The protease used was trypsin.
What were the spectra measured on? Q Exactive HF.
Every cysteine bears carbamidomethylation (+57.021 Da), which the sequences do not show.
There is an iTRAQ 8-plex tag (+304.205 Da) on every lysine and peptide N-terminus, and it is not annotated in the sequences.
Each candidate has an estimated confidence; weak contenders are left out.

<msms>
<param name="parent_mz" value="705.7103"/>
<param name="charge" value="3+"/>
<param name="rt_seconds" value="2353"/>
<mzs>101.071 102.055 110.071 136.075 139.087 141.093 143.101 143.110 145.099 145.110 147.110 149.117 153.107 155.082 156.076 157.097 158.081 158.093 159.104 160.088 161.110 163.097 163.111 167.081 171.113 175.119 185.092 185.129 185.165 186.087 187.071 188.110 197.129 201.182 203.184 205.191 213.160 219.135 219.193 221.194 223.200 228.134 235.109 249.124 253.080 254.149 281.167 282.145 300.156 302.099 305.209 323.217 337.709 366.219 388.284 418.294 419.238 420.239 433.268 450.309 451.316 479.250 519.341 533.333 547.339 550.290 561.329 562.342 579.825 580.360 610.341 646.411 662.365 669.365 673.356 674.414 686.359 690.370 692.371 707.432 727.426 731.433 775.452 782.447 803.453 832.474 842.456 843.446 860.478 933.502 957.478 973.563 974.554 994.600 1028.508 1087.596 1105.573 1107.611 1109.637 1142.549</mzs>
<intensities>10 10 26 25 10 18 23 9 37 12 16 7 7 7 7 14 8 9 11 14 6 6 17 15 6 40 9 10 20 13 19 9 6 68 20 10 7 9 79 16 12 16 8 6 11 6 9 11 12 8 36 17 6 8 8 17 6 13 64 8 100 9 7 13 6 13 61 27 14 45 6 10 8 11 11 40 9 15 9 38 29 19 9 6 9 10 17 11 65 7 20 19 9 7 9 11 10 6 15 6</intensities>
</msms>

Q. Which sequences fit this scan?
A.
* QQIGELNADDFEK (0.99)

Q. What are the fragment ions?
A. 101.071 imm(Q), 102.055 imm(E), 282.145 int IGE-H2O, 300.156 int IGE, 302.099 int ADD, 433.268 b1+, 451.316 y1+, 479.250 y5++, 533.333 a2+, 561.329 b2+, 562.342 y2-H2O+, 580.360 y2+, 646.411 a3+, 674.414 b3+, 727.426 y3+, 731.433 b4+, 842.456 y4+, 843.446 b5-NH3+, 860.478 b5+, 957.478 y5+, 973.563 b6+, 1028.508 y6+, 1087.596 b7+, 1142.549 y7+

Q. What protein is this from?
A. mitogen-activated protein kinase kinase (C7M84_022853, A0A3R7ND40), residues 76 to 88 (shared; other genes: 1).

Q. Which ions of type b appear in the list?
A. b1, b2, b3, b4, b5, b6 and b7.

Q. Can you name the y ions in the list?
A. y1, y2, y3, y4, y5, y6 and y7.

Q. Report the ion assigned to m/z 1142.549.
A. That's y7+ at m/z 1142.549, in other words the last 7 residues (NADDFEK), charge 1+.